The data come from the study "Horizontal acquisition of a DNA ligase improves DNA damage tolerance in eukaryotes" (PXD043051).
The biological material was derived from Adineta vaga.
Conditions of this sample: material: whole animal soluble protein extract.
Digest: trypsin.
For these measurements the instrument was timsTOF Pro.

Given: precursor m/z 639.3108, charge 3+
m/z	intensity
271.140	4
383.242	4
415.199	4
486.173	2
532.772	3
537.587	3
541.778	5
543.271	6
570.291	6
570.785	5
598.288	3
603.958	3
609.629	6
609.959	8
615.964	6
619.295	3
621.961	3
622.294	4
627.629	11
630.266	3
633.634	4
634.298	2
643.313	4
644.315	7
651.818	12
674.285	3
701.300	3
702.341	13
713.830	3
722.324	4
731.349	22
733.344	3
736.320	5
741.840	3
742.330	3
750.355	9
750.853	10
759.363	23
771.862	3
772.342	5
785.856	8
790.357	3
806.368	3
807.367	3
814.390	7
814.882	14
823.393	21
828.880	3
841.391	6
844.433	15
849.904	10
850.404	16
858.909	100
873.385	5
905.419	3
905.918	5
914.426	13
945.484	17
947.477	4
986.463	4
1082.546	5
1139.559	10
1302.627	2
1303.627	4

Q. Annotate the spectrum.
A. 383.242 -> y3 +HVK, 543.271 -> y4 +C[+57.0215], 644.315 -> y5 +T, 731.349 -> y6 +S, 844.433 -> y7 +I, 945.484 -> y8 +T, 1082.546 -> y9 +H, 541.778 -> y9^2, 1139.559 -> y10 +G, 570.291 -> y10^2, 1302.627 -> y11 +Y, 651.818 -> y11^2, 702.341 -> y12^2 +T, 759.363 -> y13^2 +N, 823.393 -> y14^2 +Q, 858.909 -> y15^2 +A, 271.140 -> b3 +AQA, 532.772 -> y9-H2O^2, 750.355 -> y13-H2O^2, 750.853 -> y13-NH3^2, 814.390 -> y14-H2O^2, 814.882 -> y14-NH3^2, 849.904 -> y15-H2O^2, 850.404 -> y15-NH3^2, 914.426 -> y16-NH3^2, 633.634 -> prec-NH3^3, 1303.627 -> y11 13C

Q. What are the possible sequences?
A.
1. AQAQNTYGHTISTC[+57.0215]HVK	99%